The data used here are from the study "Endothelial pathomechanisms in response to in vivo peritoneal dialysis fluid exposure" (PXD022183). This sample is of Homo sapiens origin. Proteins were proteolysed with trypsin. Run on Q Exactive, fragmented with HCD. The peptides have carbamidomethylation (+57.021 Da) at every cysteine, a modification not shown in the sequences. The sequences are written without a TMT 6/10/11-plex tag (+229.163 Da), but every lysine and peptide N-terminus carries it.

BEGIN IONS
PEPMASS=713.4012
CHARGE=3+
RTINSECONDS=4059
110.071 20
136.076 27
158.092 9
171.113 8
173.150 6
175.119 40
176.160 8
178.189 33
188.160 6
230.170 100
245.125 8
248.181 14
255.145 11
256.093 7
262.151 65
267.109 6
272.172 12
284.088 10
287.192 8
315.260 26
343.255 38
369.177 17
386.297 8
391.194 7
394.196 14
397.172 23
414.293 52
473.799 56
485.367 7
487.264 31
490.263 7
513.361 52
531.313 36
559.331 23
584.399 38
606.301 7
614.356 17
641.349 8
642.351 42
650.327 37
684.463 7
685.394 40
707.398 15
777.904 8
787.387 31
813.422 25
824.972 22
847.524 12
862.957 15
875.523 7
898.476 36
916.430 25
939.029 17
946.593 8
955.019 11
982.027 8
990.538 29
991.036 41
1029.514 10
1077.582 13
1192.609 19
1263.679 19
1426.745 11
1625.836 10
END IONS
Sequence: IAVAQYSDDVKVESR
Reliability: 0.99
Alternative assignments: none close
Precursor mass error: +1.5 ppm | Backbone bonds with an ion: 13 of 14 | Source protein: Collagen alpha-3(VI) chain (COL6A3, P12111) | Location: 875-889 | Protein's organism: Homo sapiens | Measured neutral mass: 2137.182 Da | Order not fixed by the main ion series: S7-D8
Explained peaks: imm. Y 136.076, y1-17 158.092, int. AV 171.113, y1 175.119, tag ion 230.170, y2-17 245.125, y2 262.151, a1 315.260, b1 343.255, a2 386.297, y3 391.194, b2 414.293, y6^2+ 473.799, a3 485.367, y4 490.263, b3 513.361, y7^2+ 531.313, b4 584.399, precursor-18^3+ 707.398, y11^2+ 777.904, y12^2+ 813.422, b11^2+ 824.972, y5 847.524, y13^2+ 862.957, b6 875.523, y14^2+ 898.476, b13^2+ 939.029, y6 946.593, b8 1077.582, b9 1192.609, y9 1263.679, y10 1426.745, y12 1625.836